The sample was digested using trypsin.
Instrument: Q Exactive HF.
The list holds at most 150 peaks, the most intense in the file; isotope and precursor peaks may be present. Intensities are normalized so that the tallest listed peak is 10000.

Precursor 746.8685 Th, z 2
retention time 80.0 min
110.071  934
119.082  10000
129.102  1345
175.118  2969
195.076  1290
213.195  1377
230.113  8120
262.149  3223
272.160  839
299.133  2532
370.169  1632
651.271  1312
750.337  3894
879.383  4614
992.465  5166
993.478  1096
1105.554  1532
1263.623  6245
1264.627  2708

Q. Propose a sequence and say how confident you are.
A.
* TQSALLEVMEESR - 0.99

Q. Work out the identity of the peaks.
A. y1 at 175.118; b2 at 230.113; y2 at 262.149; internal SAL at 272.160; b3-H2O at 299.133; b4-H2O at 370.169; y5 at 651.271; y6 at 750.337; y7 at 879.383; y8 at 992.465; y9 at 1105.554; y11 at 1263.623; y11 13C at 1264.627